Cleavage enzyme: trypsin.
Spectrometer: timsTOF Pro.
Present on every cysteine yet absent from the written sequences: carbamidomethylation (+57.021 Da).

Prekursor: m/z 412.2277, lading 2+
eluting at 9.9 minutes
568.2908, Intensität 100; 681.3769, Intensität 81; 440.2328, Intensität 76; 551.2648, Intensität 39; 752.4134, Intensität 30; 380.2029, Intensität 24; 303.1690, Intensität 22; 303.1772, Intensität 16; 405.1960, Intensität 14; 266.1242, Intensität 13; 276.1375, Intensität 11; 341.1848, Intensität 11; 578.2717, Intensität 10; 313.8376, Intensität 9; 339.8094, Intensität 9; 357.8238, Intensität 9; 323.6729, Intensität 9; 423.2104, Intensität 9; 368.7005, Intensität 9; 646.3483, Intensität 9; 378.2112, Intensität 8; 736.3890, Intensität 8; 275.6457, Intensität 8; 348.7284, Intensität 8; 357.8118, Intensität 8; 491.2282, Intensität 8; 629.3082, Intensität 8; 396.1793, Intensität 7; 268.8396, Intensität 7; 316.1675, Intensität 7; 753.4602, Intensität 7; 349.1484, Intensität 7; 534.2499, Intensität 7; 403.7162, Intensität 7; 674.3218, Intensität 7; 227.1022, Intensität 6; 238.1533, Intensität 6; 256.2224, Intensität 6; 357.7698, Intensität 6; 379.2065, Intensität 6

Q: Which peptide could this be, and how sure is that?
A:
1) AALQHQR, 99%

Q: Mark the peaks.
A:
y2 +QR: 303.1772
y3 +H: 440.2328
y4 +Q: 568.2908
y5 +L: 681.3769
y6 +A: 752.4134
y3-NH3: 423.2104
y4-NH3: 551.2648
y4-NH3++: 276.1375
b3-H2O: 238.1533
b6-H2O++: 316.1675
precursor-NH3++: 403.7162
internal QH: 266.1242
internal LQH: 379.2065

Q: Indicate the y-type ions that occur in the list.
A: y2, y3, y4, y5 and y6.

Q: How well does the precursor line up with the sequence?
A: Compared with the calculated m/z (412.2303), the error amounts to -6.3 ppm.

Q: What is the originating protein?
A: Transketolase (CCNA_03735, A0A0H3CFS6), residues 499 to 505.